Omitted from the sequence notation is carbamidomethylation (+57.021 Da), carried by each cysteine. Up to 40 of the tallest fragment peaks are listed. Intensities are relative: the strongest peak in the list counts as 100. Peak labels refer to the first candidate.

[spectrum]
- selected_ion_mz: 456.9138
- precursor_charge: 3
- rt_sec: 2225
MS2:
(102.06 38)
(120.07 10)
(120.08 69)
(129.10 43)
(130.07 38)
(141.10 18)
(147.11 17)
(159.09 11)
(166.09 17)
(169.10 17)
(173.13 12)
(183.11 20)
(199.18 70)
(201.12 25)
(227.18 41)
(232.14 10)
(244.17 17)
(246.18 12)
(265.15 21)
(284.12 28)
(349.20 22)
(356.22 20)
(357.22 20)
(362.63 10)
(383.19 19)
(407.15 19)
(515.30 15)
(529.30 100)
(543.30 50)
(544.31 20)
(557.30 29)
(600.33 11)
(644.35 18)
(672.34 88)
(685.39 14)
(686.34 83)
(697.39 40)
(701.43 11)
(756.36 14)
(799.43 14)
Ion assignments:
147.11,y1 +K
246.18,y2 +V
529.30,y5 +PGE
265.15,y5²⁺
600.33,y6 +A
697.39,y7 +P
349.20,y7²⁺
357.22,b3 +RVT
543.30,b4 +W
672.34,b5 +E
129.10,y1-H2O
120.08,b2-NH3²⁺
515.30,a4
644.35,a5
284.12,internal PGE
383.19,internal PGEV
102.06,immonium E
159.09,immonium W
First choice: RVTWEPAPGEVK 99%
Mods: none
Chemical formula: C62H97N17O18
Monoisotopic mass: 1367.7197 Da
Precursor mass error: -0.1 ppm
Intensity explained: 54%
Protein match: Collagen alpha-1(XII) chain (COL12A1, Q99715)
Residues: 1104-1115
Organism: Homo sapiens
Specificity: one end was not made by the enzyme
Stretches of unproven order: R1-T3, P8-E10

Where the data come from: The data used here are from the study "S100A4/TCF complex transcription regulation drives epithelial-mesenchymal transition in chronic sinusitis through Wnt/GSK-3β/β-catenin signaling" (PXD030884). Sample origin: Homo sapiens. Tissue proteins digested in solution with trypsin after DTT reduction and iodoacetamide alkylation, C18 cleanup; EASY-nLC 1000 C18 nanoLC, 90 min gradient, Q Exactive Plus Orbitrap, data-dependent top-10 HCD, label-free MaxQuant quantification. Sample details: material: nasal mucosa tissue; clinical group: chronic rhinosinusitis. Protease for the digest: trypsin. The method of fragmentation was HCD.